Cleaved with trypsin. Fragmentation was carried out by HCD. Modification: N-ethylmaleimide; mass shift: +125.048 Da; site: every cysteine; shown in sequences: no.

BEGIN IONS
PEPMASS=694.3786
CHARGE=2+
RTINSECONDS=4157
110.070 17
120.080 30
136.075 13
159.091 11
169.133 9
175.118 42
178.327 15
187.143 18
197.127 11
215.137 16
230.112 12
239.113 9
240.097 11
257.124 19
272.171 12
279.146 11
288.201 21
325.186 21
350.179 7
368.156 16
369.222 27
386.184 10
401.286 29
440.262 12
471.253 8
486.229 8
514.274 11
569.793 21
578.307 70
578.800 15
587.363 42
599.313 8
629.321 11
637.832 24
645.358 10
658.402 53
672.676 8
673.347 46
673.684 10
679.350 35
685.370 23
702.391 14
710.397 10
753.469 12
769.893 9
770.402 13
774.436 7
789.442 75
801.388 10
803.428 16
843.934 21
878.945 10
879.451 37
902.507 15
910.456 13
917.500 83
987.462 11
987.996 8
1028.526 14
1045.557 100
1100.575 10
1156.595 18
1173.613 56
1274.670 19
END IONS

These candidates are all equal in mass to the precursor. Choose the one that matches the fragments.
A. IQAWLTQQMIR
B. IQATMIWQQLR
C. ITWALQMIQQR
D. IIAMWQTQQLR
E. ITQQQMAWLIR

E fits best. Compare the matched b and y ions: 5 for A, 5 for B, 6 for C, 6 for D and 16 for E.

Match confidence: 99%
Annotated peaks: y1 175.118; y2 288.201; y3 401.286; y4 587.363; y5 658.402; y6 789.442; y7 917.500; y8 1045.557; y9 1173.613; y10 1274.670; y10(2+) 637.832; b2 215.137; b4 471.253; b5 599.313; b7 801.388; b8 987.462; y8-NH3 1028.526; y9-NH3 1156.595; y9-NH3(2+) 578.800; y10-NH3(2+) 629.321; b2-H2O 197.127; b3-H2O 325.186; a2 187.143; precursor-H2O(2+) 685.370; internal TQ 230.112; internal QQ 257.124; internal TQQQ 486.229; imm. W 159.091